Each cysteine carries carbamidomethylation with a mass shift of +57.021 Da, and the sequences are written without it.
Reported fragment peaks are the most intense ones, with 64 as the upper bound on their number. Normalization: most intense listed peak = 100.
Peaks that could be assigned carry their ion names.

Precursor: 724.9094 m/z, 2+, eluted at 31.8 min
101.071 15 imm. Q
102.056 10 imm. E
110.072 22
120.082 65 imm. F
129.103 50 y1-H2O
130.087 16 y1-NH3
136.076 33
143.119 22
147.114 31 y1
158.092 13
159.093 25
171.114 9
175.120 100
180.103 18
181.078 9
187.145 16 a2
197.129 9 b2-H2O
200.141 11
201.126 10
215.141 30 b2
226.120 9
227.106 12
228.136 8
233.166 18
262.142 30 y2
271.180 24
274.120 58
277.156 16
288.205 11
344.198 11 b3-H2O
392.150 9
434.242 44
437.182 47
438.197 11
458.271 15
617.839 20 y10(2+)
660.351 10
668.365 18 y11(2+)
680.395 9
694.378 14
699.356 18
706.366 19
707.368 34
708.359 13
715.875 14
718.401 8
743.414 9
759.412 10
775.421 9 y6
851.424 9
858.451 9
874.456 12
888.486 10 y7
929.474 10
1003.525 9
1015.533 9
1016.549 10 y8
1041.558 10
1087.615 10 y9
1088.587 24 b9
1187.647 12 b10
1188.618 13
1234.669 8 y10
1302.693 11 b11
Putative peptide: LTFAQLK[Dimethyl]EEVDK (good)
Modifications: dimethylation on K7; Molecular formula: C66H109N15O21; Mass error: +8.3 ppm; Explained intensity: 34%; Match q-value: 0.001; Protein: Medium-chain acyl-CoA ligase ACSF2, mitochondrial (ACSF2, Q96CM8); Location: 100-111; Protein's organism: Homo sapiens

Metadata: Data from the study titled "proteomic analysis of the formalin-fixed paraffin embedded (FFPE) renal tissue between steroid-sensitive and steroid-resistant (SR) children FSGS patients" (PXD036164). Origin (species): Homo sapiens. Sample details: material: kidney biopsy, formalin-fixed paraffin-embedded; clinical group: focal segmental glomerulosclerosis (children). The protease here was trypsin. Instrument = Q Exactive HF; fragmentation = HCD.